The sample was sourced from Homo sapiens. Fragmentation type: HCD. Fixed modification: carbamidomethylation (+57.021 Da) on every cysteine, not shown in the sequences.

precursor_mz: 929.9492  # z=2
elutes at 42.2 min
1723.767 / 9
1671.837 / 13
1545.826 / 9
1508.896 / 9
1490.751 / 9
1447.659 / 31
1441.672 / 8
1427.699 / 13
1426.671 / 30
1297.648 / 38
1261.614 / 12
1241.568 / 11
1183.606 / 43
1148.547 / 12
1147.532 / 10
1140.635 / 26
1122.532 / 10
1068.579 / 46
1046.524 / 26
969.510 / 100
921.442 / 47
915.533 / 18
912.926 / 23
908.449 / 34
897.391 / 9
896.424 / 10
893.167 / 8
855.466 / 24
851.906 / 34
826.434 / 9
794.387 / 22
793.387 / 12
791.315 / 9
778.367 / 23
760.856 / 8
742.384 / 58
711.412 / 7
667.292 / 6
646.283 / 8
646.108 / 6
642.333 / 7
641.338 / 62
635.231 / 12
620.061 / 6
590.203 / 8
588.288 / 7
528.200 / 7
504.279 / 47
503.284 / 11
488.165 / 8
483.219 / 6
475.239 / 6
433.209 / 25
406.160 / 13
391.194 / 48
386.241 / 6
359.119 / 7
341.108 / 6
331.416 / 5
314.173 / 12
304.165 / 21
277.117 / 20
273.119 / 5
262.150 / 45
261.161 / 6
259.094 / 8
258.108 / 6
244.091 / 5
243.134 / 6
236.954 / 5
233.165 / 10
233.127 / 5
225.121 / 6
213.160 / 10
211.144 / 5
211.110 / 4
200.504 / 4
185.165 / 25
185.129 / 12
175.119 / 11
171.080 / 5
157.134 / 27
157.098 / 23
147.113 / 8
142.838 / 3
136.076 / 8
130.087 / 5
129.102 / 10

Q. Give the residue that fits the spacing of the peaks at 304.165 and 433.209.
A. The difference is 129.044, which corresponds to glutamate (E), residue mass 129.043.

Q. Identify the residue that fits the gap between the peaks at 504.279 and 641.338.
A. Taking the difference yields 137.059, in agreement with histidine (H), residue mass 137.059.

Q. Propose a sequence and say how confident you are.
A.
* (carb)-LFEENDVNLTHIESR (confidence 0.99)

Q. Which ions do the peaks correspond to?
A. 175.119 (y1) | 262.150 (y2) | 391.194 (y3) | 504.279 (y4) | 641.338 (y5) | 742.384 (y6) | 855.466 (y7) | 969.510 (y8) | 1068.579 (y9) | 1183.606 (y10) | 1297.648 (y11) | 778.367 (y13++) | 851.906 (y14++) | 157.098 (b1) | 304.165 (b2) | 433.209 (b3) | 791.315 (b6) | 129.102 (a1) | 921.442 (p-NH3++) | 225.121 (int(IE-H2O)) | 243.134 (int(IE)) | 244.091 (int(EN)) | 259.094 (int(EE)) | 277.117 (int(FE)) | 341.108 (int(END-H2O)) | 359.119 (int(END)) | 406.160 (int(FEE)) | 488.165 (int(EEND))

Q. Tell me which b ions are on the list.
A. b1, b2, b3 and b6.

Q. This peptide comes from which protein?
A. Phenylalanine-4-hydroxylase (PAH, P00439), residues 54 to 68.

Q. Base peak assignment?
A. The peak at m/z 969.510 comes from y8, that is, the last 8 residues (NLTHIESR), charge 1+.